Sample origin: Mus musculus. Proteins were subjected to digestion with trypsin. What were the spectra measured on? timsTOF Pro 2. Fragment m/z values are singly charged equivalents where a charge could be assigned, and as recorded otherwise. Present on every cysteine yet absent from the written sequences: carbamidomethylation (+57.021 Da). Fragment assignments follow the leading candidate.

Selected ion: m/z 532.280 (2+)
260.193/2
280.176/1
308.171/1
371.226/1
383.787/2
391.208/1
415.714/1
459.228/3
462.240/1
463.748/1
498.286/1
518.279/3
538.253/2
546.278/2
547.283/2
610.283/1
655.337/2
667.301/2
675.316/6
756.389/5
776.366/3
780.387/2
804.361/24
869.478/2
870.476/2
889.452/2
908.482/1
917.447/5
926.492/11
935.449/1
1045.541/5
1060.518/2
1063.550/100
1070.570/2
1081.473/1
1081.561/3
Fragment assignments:
y(2) +LK 260.193
y(4) +EE 518.279
y(5) +H 655.337
y(6) +T 756.389
y(7) +L 869.478
y(8) +G 926.492
y(8)^2 463.748
b(3) +HGL 308.171
b(5) +TH 546.278
b(6) +E 675.316
b(7) +E 804.361
b(8) +L 917.447
b(8)^2 459.228
y(3)-18 371.226
y(8)-18 908.482
b(4)-18 391.208
a(3) 280.176
a(7) 776.366
a(8) 889.452
parent 1063.550
Likeliest peptide: HGLTHEELK, 99%
Modified residues: none
Monoisotopic mass: 1062.5458 Da
Matched intensity: 85%
Organism: Mus musculus
Neutral mass: 1062.545 Da
Order not fixed by the main ion series: none